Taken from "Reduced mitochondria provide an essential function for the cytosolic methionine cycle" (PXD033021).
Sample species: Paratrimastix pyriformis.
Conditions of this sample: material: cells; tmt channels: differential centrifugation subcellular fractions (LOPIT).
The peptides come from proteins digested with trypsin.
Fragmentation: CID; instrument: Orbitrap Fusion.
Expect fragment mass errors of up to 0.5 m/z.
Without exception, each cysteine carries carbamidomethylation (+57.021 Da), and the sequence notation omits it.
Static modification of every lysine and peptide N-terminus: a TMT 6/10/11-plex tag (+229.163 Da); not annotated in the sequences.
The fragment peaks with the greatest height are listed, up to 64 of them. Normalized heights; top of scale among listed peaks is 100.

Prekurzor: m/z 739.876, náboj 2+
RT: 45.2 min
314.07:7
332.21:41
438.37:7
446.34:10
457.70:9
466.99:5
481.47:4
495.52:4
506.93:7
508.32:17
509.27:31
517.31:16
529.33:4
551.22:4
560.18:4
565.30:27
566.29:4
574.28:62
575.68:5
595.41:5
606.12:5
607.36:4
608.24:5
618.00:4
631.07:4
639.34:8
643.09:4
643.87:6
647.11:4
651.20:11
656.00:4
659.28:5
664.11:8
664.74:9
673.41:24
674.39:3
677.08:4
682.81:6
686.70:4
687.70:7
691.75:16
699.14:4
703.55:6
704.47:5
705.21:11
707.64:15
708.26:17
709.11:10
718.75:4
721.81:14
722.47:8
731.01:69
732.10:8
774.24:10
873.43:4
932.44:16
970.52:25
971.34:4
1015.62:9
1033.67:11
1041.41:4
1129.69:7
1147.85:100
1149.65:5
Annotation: y3+ (332.21) | y4+ (446.34) | y7+ (705.21) | y9+ (873.43) | y10+ (970.52) | y11+ (1041.41) | b2+ (438.37) | b3+ (509.27) | b5+ (703.55) | b8+ (932.44) | b9+ (1033.67) | b9++ (517.31) | b10+ (1147.85) | b10++ (574.28) | b12++ (673.41) | y5-H2O+ (529.33) | b9-H2O+ (1015.62) | b10-H2O+ (1129.69) | a3+ (481.47) | precursor-H2O++ (731.01) | y10+ isotope (971.34)
Match: AHAPPASATNPTD (99%)
Modifications: only the fixed ones
Intensity explained: 60%
Bonds covered: 9 of 12
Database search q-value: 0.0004
Species: Paratrimastix pyriformis
Neutral mass: 1477.737 Da
Order not shown by the fragments: A1-H2, S7-A8, P11-T12